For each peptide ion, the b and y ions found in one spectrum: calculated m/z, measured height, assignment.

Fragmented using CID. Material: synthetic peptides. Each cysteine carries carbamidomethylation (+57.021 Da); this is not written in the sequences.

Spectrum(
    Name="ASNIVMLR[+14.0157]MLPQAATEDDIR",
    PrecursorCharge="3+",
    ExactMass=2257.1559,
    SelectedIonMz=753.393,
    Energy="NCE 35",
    Mz=[288.203, 386.203, 403.230, 450.260, 485.272, 515.780, 518.257, 558.270, 572.323, 614.812, 616.312, 620.849, 647.299, 680.332, 684.878, 720.397, 729.396, 748.347, 765.391, 806.439, 819.384, 821.933, 870.960, 887.453, 890.421, 899.513, 928.474, 936.987, 985.987, 993.529, 1018.480, 1030.554, 1042.529, 1050.551, 1115.533, 1143.638],
    RelativeIntensity=[10, 4, 2, 9, 3, 18, 5, 100, 25, 2, 1, 3, 10, 2, 4, 20, 2, 5, 4, 9, 12, 5, 2, 11, 7, 5, 4, 27, 4, 1, 2, 18, 4, 2, 71, 38],
    label=["y2", "b4", "y3", "b8^2+", "b5", "b9^2+", "y4", "y10^2+", "b10^2+", "y11^2+", "b6", "b11^2+", "y5", "y12^2+", "b12^2+", "b13^2+", "b7", "y6", "y13^2+", "b15^2+", "y7", "y14^2+", "b16^2+", "y15^2+", "y8", "b8", "b17^2+", "y16^2+", "b18^2+", "y17^2+", "y9", "b9", "b19^2+", "y18^2+", "y10", "b10"]
)

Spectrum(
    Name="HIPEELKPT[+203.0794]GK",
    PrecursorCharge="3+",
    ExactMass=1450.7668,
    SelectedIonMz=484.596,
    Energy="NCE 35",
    Mz=[204.134, 251.150, 424.237, 477.246, 601.319, 605.314, 606.288, 624.827, 657.861, 719.372],
    RelativeIntensity=[11, 18, 6, 1, 15, 3, 5, 100, 2, 2],
    label=["y2", "b2", "b7^2+", "b4", "y9^2+", "y4", "b5", "b9^2+", "y10^2+", "b6"]
)

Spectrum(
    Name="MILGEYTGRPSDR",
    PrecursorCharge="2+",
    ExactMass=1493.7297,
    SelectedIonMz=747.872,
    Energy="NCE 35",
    Mz=[245.132, 290.146, 358.216, 377.178, 394.704, 415.237, 474.231, 476.236, 540.757, 544.280, 569.268, 603.303, 625.810, 630.332, 660.816, 682.352, 687.353, 707.343, 788.401, 808.391, 865.412, 951.464, 1021.514, 1137.528, 1205.598, 1250.612, 1320.625],
    RelativeIntensity=[8, 2, 3, 1, 1, 2, 53, 31, 3, 4, 11, 2, 26, 2, 2, 9, 4, 6, 2, 2, 2, 3, 46, 2, 2, 2, 100],
    label=["b2", "y2", "b3", "y3", "y7^2+", "b4", "y4", "y8^2+", "y9^2+", "b5", "y10^2+", "b11^2+", "y11^2+", "y5", "b12^2+", "y12^2+", "y6", "b6", "y7", "b7", "b8", "y8", "b9", "y10", "b11", "y11", "b12"]
)

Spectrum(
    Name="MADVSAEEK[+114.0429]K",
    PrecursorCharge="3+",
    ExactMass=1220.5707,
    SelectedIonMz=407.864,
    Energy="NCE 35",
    Mz=[147.113, 195.129, 203.085, 259.650, 318.112, 324.172, 359.690, 389.251, 417.180, 452.740, 504.212, 510.254, 518.293, 538.240, 545.772, 575.249, 647.336, 704.292, 718.373, 805.405],
    RelativeIntensity=[5, 2, 7, 2, 4, 5, 11, 100, 10, 10, 7, 29, 30, 8, 40, 9, 11, 2, 2, 4],
    label=["y1", "y2^2+", "b2", "y3^2+", "b3", "y4^2+", "y5^2+", "y2", "b4", "y7^2+", "b5", "y8^2+", "y3", "b9^2+", "y9^2+", "b6", "y4", "b7", "y5", "y6"]
)

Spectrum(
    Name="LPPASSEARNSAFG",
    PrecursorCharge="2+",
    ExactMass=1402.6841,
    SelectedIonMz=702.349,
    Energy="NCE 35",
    Mz=[211.144, 223.108, 379.234, 455.243, 466.266, 512.265, 513.236, 553.298, 555.781, 591.299, 597.281, 645.807, 651.321, 664.833, 682.341, 722.358, 753.378, 851.401, 909.479, 938.433, 1023.522, 1025.465, 1096.502, 1110.554, 1181.591, 1193.555],
    RelativeIntensity=[2, 3, 3, 1, 2, 5, 3, 2, 5, 34, 27, 100, 13, 61, 4, 7, 2, 3, 3, 7, 2, 8, 3, 2, 10, 49],
    label=["b2", "y2", "b4", "b9^2+", "b5", "b10^2+", "y10^2+", "b6", "b11^2+", "b12^2+", "y12^2+", "y13^2+", "y6", "b13^2+", "b7", "y7", "b8", "y8", "b9", "y9", "b10", "y10", "y11", "b11", "b12", "y12"]
)

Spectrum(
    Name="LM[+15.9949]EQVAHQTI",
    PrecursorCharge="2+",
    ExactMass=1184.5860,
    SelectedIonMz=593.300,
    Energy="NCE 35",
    Mz=[233.150, 261.127, 361.208, 390.169, 413.200, 463.241, 477.229, 498.267, 518.228, 527.753, 536.758, 569.304, 617.296, 668.373, 688.333, 796.431, 825.392, 925.474, 953.451, 1054.499],
    RelativeIntensity=[10, 11, 4, 5, 1, 4, 11, 17, 78, 100, 26, 26, 11, 10, 9, 5, 7, 27, 7, 2],
    label=["y2", "b2", "y3", "b3", "b7^2+", "y8^2+", "b8^2+", "y4", "b4", "b9^2+", "y9^2+", "y5", "b5", "y6", "b6", "y7", "b7", "y8", "b8", "b9"]
)

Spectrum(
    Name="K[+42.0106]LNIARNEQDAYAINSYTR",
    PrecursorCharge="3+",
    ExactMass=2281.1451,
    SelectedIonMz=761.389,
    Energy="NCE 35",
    Mz=[220.119, 256.166, 276.167, 284.197, 291.684, 320.656, 369.735, 377.198, 398.240, 412.717, 426.756, 439.230, 491.277, 494.248, 511.324, 526.262, 529.767, 555.307, 582.361, 587.280, 612.820, 640.305, 648.339, 651.310, 715.831, 729.870, 738.462, 753.389, 765.389, 772.852, 821.931, 824.426, 850.903, 852.505, 878.952, 886.422, 922.469, 942.964, 981.548, 987.489, 999.985, 1004.000, 1054.524, 1056.527, 1058.526, 1109.606, 1173.553, 1224.633, 1295.670, 1301.612, 1458.734, 1529.771],
    RelativeIntensity=[1, 7, 6, 4, 2, 1, 2, 3, 6, 5, 4, 14, 2, 8, 6, 83, 4, 17, 6, 5, 33, 86, 72, 6, 15, 89, 18, 68, 17, 2, 73, 63, 9, 5, 100, 8, 12, 5, 7, 53, 26, 17, 10, 2, 15, 4, 11, 5, 7, 2, 6, 2],
    label=["y3^2+", "b4^2+", "y2", "b2", "b5^2+", "y5^2+", "b6^2+", "y6^2+", "b3", "y7^2+", "b7^2+", "y3", "b8^2+", "y8^2+", "b4", "y4", "y9^2+", "b9^2+", "b5", "y10^2+", "b10^2+", "y5", "b11^2+", "y11^2+", "y12^2+", "b12^2+", "b6", "y6", "b13^2+", "y13^2+", "b14^2+", "y7", "y14^2+", "b7", "b15^2+", "y15^2+", "b16^2+", "y16^2+", "b8", "y8", "y17^2+", "b17^2+", "b18^2+", "y18^2+", "y9", "b9", "y10", "b10", "b11", "y11", "b12", "b13"]
)

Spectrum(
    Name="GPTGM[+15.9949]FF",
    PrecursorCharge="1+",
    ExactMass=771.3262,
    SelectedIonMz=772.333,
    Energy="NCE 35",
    Mz=[256.129, 313.155, 460.190, 517.212, 607.254, 618.259, 715.312],
    RelativeIntensity=[4, 18, 51, 12, 100, 10, 4],
    label=["b3", "y2", "y3", "y4", "b6", "y5", "y6"]
)

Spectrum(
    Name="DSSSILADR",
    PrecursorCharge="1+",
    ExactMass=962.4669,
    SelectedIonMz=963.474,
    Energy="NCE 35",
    Mz=[474.267, 587.351, 603.298, 674.383, 761.415, 848.447],
    RelativeIntensity=[2, 2, 1, 2, 3, 100],
    label=["y4", "y5", "b6", "y6", "y7", "y8"]
)

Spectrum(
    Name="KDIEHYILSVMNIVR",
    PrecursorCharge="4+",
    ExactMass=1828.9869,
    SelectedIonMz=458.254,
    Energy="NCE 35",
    Mz=[175.119, 251.161, 274.187, 316.681, 367.198, 387.271, 443.901, 448.920, 450.235, 481.915, 501.314, 506.777, 519.610, 550.293, 552.632, 599.827, 632.355, 665.347, 722.369],
    RelativeIntensity=[2, 6, 27, 15, 3, 12, 9, 3, 4, 8, 42, 3, 6, 13, 1, 100, 5, 21, 41],
    label=["y1", "y4^2+", "y2", "y5^2+", "b9^3+", "y3", "b11^3+", "y11^3+", "b7^2+", "b12^3+", "y4", "b8^2+", "b13^3+", "b9^2+", "b14^3+", "b10^2+", "y5", "b11^2+", "b12^2+"]
)

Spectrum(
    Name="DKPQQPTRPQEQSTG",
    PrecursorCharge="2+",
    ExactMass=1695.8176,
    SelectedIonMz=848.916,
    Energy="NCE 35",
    Mz=[392.178, 469.241, 476.254, 597.299, 653.331, 717.360, 727.355, 746.332, 791.403, 795.400, 811.400, 902.433, 951.501, 1003.480, 1100.533, 1176.612, 1228.592, 1305.655, 1356.650, 1453.703],
    RelativeIntensity=[3, 5, 1, 8, 3, 10, 100, 26, 65, 31, 17, 7, 17, 1, 75, 3, 6, 2, 4, 8],
    label=["y4", "b4", "b8^2+", "b5", "b11^2+", "b12^2+", "y13^2+", "y7", "y14^2+", "b7", "b14^2+", "y8", "b8", "y9", "y10", "b10", "y11", "b11", "y12", "y13"]
)

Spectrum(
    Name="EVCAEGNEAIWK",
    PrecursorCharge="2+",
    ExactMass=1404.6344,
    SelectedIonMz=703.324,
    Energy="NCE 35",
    Mz=[229.118, 333.192, 389.149, 446.276, 460.186, 509.254, 517.313, 589.229, 638.803, 646.250, 760.293, 817.420, 889.336, 946.463, 960.373, 1017.500, 1073.457, 1177.531, 1259.536],
    RelativeIntensity=[1, 53, 5, 21, 4, 1, 16, 100, 1, 10, 11, 95, 2, 42, 5, 33, 24, 13, 12],
    label=["b2", "y2", "b3", "y3", "b4", "y9^2+", "y4", "b5", "y11^2+", "b6", "b7", "y7", "b8", "y8", "b9", "y9", "b10", "y10", "b11"]
)

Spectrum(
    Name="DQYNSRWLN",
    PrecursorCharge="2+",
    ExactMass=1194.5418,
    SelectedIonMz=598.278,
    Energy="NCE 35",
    Mz=[244.093, 246.145, 407.156, 432.224, 475.709, 476.735, 521.199, 532.251, 540.765, 588.325, 608.231, 675.357, 764.332, 789.400, 950.411, 952.464, 1063.496],
    RelativeIntensity=[28, 10, 12, 15, 11, 9, 9, 77, 14, 15, 3, 21, 31, 32, 35, 51, 100],
    label=["b2", "y2", "b3", "y3", "b7^2+", "y7^2+", "b4", "b8^2+", "y8^2+", "y4", "b5", "y5", "b6", "y6", "b7", "y7", "b8"]
)

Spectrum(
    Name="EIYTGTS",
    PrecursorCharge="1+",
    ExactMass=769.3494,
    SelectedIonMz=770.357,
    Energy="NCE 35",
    Mz=[243.134, 365.167, 406.197, 507.245, 528.230, 564.266, 641.314, 665.314],
    RelativeIntensity=[3, 21, 10, 27, 62, 26, 5, 100],
    label=["b2", "y4", "b3", "b4", "y5", "b5", "y6", "b6"]
)